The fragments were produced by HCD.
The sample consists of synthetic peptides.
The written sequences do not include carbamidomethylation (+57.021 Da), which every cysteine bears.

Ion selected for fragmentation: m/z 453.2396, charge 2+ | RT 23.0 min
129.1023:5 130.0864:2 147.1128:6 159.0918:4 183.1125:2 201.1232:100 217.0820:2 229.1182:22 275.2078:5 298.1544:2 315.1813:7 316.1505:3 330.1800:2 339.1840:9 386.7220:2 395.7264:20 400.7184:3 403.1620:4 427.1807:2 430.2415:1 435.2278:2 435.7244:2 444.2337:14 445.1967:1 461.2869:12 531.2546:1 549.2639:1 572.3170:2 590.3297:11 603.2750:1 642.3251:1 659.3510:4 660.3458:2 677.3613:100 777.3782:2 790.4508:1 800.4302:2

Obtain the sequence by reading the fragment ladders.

Converting the precursor at m/z 453.2396 (2+) to neutral mass gives 904.465 Da.

We read the y series from the C-terminus, starting from water plus a proton (19.018):
y1 147.1128: +128.0950 = K
y2 275.2078: +128.0950 = K
y3 461.2869: +186.0791 = W
y4 590.3297: +129.0428 = E
y5 677.3613: +87.0316 = S
y6 790.4508: +113.0895 = L/I
End of the y ladder to MH+: 115.02 = D

In the b series, reading runs from the N-terminus and begins at a proton (1.007):
b2 229.1182: +228.1109 = possibly D + L/I, or E + V, or M + P
b3 316.1505: +87.0323 = S
b4 445.1967: +129.0462 = E
(MH+ - H2O) less the final b ion: 442.26 = a gap that this step does not resolve

Match: DLSEWKK, calculated mass 904.465 Da. The ladders do not distinguish L from I.

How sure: high
Fragment annotation: 677.3613 is y5+; 201.1232 is a2+; 229.1182 is b2+; 395.7264 is y6++; 444.2337 is parent-H2O++; 461.2869 is y3+; 590.3297 is y4+; 339.1840 is y5++; 315.1813 is WK internal; 147.1128 is y1+; 129.1023 is y1-H2O+; 275.2078 is y2+; 659.3510 is y5-H2O+; 403.1620 is SEW internal; 159.0918 is W immonium; 316.1505 is b3+; 427.1807 is b4-H2O+; 386.7220 is y6-H2O++; 572.3170 is y4-H2O+; 130.0864 is y1-NH3+; 330.1800 is y5-H2O++; 217.0820 is SE internal; 531.2546 is SEWK internal; 790.4508 is y6+; 445.1967 is b4+